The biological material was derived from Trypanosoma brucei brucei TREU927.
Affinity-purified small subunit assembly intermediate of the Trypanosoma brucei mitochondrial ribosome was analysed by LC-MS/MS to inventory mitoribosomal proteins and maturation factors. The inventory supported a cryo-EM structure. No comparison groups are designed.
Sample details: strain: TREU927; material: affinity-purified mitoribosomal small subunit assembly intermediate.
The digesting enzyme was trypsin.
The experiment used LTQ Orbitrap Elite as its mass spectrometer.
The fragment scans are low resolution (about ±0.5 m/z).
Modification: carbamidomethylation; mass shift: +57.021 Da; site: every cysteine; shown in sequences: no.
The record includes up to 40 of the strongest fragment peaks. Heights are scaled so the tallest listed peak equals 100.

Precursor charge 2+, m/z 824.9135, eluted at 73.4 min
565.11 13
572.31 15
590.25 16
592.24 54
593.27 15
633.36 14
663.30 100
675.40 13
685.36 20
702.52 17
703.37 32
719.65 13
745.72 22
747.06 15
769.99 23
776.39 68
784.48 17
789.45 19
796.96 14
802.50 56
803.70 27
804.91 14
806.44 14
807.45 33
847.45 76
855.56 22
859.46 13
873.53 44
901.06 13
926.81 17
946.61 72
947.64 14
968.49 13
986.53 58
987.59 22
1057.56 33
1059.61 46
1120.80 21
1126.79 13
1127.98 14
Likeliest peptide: TMEDIIVALANDSEK 0.90
Mods: none | Formula: C69H117N17O27S | Theoretical neutral mass: 1647.8026 Da | Mass error: +6.0 ppm | Source protein: Superoxide dismutase (Tb05.27M3.490, Q57Z58) | Protein positions: 87-101 | Observed mass: 1647.812 Da | Stretches of unproven order: T1-I5, N11-K15
Peak assignments: 663.30 y6, 847.45 y8, 946.61 y9, 776.39 y7, 986.53 b9, 802.50 b7, 592.24 y5, 1059.61 y10, 873.53 b8, 1057.56 b10, 703.37 b6, 803.70 b7 13C, 987.59 b9 13C, 685.36 b6-H2O, 784.48 b7-H2O, 590.25 b5, 572.31 b5-H2O, 593.27 y5 13C, 947.64 y9 13C, 675.40 a6, 968.49 b9-H2O